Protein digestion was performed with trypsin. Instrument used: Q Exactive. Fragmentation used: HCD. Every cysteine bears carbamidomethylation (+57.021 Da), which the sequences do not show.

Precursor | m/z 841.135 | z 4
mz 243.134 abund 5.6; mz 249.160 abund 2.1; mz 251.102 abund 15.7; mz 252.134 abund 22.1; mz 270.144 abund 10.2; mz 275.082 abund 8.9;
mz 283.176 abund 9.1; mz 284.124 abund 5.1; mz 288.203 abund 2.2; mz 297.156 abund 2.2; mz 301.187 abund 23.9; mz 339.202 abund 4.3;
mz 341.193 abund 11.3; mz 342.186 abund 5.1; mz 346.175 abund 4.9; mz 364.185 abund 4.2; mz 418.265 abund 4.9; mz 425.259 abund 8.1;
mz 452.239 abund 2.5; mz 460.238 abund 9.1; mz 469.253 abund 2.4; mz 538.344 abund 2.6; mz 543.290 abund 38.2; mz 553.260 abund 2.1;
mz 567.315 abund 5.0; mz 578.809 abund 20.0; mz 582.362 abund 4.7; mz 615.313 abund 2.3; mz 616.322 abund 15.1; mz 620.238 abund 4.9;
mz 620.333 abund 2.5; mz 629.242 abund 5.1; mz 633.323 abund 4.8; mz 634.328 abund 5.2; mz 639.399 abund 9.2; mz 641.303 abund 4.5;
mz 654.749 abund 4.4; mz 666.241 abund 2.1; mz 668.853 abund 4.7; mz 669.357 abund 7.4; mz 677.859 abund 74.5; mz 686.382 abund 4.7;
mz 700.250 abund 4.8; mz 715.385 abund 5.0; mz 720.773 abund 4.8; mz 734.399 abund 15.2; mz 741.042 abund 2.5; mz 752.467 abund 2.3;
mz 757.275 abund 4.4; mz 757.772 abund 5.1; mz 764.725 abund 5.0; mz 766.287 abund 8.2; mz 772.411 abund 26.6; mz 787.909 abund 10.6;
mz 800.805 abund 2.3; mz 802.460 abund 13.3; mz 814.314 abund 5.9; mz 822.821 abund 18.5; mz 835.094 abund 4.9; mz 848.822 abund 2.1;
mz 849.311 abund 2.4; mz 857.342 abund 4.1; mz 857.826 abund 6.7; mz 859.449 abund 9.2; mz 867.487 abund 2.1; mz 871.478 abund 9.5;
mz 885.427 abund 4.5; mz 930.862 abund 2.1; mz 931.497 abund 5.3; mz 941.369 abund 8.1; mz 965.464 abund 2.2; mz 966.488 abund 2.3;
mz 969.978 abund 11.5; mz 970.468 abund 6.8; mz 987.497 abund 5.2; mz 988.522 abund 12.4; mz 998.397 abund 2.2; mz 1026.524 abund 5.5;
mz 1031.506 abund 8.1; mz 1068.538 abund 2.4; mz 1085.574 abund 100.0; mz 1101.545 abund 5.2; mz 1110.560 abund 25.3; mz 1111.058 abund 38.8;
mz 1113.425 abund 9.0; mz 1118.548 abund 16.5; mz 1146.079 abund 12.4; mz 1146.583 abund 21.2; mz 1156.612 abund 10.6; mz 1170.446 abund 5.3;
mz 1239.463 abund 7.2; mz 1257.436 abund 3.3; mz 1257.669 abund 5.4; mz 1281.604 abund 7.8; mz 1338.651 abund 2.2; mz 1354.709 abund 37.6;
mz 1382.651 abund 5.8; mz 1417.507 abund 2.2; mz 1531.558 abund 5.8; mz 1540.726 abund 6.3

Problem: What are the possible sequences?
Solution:
1) AEITCHDNGDGSCNISYLPTAPGEYTIHIR (0.99)

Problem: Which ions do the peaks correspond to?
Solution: 1085.574 (y9), 677.859 (y12 2+), 543.290 (y9 2+), 1354.709 (y12), 252.134 (PTA-H2O internal), 578.809 (y10 2+), 822.821 (b15 2+), 251.102 (SY internal), 734.399 (y13 2+), 802.460 (y6), 988.522 (y8), 1156.612 (y10), 270.144 (PTA internal), 639.399 (y5), 859.449 (y15 2+), 1113.425 (b10), 275.082 (CN internal), 766.287 (b14 2+), 941.369 (b8), 425.259 (y3), 669.357 (y12-H2O 2+ M+1), 1239.463 (b12-H2O), 857.826 (b16-NH3 2+), 814.314 (b15-NH3 2+), 1531.558 (b14), 243.134 (EI internal), 1257.669 (y11), 1170.446 (b11), 931.497 (y7), 757.772 (b14-NH3 2+), 629.242 (b12 2+), 284.124 (PGE internal), 346.175 (ISY-H2O internal), 620.238 (b12-H2O 2+), 700.250 (b13-H2O 2+), 668.853 (y12-H2O 2+), 757.275 (b14-H2O 2+), 364.185 (ISY internal), 857.342 (b16-H2O 2+), 538.344 (y4), 452.239 (y12 3+), 620.333 (y11-H2O 2+), 1068.538 (y9-NH3), 998.397 (b9), 1417.507 (b13), 288.203 (y2), 553.260 (PTAPGE internal)

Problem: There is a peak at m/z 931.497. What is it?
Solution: m/z 931.497, ion y7, the last 7 residues (EYTIHIR), charge 1+.

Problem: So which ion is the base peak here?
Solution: m/z 1085.574 = y9; the last 9 residues (PGEYTIHIR), charge 1+.

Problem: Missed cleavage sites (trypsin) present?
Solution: Missed sites: 0.

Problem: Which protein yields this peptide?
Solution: Calponin-homology (CH) domain-containing protein (NEMVEDRAFT_v1g239614, A7RNL3), residues 3030 to 3059.